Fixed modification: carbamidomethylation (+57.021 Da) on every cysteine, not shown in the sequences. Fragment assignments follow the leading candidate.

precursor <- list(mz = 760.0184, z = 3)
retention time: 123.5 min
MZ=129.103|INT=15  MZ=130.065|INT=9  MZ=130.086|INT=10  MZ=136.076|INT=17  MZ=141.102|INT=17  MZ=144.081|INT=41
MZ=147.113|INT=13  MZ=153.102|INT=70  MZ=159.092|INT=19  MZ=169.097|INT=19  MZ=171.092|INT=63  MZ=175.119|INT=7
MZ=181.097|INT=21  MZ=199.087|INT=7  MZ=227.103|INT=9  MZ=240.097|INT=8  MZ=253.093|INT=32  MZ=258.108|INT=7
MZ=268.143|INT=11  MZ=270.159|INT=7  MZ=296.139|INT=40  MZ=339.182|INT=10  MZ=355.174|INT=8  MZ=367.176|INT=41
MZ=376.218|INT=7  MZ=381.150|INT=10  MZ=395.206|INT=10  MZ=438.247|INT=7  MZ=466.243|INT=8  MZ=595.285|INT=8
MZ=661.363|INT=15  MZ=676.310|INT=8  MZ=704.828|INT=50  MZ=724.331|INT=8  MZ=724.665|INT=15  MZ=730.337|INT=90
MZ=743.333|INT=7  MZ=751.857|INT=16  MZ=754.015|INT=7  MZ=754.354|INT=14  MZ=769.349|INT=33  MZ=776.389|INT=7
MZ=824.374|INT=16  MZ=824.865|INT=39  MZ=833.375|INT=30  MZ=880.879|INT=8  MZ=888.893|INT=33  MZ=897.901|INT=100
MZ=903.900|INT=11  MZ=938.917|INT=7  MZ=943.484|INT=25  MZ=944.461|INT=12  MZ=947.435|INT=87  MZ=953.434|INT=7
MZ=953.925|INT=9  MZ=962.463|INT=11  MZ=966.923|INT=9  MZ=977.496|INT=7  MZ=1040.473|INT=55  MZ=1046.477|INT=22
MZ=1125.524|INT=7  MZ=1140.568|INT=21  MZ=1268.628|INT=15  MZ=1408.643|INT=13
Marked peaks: y1 +K at 147.113, y3 +TQ at 376.218, y5 +RE at 661.363, y6 +D at 776.389, y7 +W at 962.463, y8 +Y at 1125.524, y10++ +PE at 676.310, y11 +G at 1408.643, y11++ at 704.828, y12++ +E at 769.349, y13++ +Q at 833.375, y14++ +E at 897.901, y15++ +V at 947.435, y16++ +W at 1040.473, y1-H2O at 129.103, y1-NH3 at 130.086, y7-H2O at 944.461, y13-H2O++ at 824.374, y13-NH3++ at 824.865, y14-H2O++ at 888.893, y15-NH3++ at 938.917, b5-NH3 at 724.331, b11-NH3++ at 743.333, prec-H2O+++ at 754.015, prec-NH3+++ at 754.354, internal PE at 227.103, internal EQ-H2O at 240.097, internal EQ at 258.108, immonium Y at 136.076, immonium W at 159.092
Best candidate: [Acetyl]-RWVEQEGPEYWDRETQK - strong
PTMs: acetylation on the N-terminus
Precursor mass error: -5.1 ppm
Explained intensity: 49%
Measured neutral mass: 2277.033 Da
Stretches of unproven order: P8-E9, R13-E14, T15-Q16

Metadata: The biological source of the sample is Homo sapiens. Sample details: material: colorectal tissue, microdissected cells (FFPE); clinical group: cancer. Peptide fragmentation: HCD.